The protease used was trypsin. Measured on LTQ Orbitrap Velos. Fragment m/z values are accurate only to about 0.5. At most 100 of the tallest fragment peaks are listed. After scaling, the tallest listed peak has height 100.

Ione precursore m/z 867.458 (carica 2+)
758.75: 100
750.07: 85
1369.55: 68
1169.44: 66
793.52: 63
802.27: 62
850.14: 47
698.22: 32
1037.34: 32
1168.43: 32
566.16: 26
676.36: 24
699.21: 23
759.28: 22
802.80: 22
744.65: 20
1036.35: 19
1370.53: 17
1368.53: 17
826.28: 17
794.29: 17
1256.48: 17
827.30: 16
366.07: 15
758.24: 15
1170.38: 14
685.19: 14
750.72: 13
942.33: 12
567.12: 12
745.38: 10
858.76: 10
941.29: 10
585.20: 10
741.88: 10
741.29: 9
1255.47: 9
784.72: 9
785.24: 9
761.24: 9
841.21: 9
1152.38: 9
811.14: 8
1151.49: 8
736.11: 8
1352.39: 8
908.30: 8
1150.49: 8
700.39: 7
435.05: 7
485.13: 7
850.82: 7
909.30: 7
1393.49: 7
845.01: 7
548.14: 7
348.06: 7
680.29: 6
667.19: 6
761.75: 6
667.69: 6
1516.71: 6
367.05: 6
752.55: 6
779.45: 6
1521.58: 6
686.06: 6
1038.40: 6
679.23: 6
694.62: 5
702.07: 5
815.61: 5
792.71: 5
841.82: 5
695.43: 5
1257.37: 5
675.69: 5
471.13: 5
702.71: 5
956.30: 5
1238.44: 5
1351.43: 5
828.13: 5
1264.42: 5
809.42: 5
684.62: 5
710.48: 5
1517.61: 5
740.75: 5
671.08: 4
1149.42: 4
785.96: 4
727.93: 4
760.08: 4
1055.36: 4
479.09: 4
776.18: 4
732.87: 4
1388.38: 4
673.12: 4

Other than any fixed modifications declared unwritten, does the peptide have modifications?
No modification to report.

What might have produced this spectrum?
NVKENIQDNISLFSL
Certainty: 99%

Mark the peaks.
366.07 y(3) | 479.09 y(4) | 566.16 y(5) | 679.23 y(6) | 793.52 y(7) | 908.30 y(8) | 1036.35 y(9) | 1149.42 y(10) | 761.24 y(13)++ | 471.13 b(4) | 585.20 b(5) | 698.22 b(6) | 826.28 b(7) | 941.29 b(8) | 1055.36 b(9) | 1168.43 b(10) | 1255.47 b(11) | 1368.53 b(12) | 758.75 b(13)++ | 802.27 b(14)++ | 348.06 y(3)-H2O | 548.14 y(5)-H2O | 776.18 y(7)-NH3 | 680.29 b(6)-H2O | 1037.34 b(9)-H2O | 1150.49 b(10)-H2O | 1151.49 b(10)-NH3 | 1238.44 b(11)-NH3

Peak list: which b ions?
b4, b5, b6, b7, b8, b9, b10, b11, b12, b13 and b14.

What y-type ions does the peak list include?
y3, y4, y5, y6, y7, y8, y9, y10 and y13.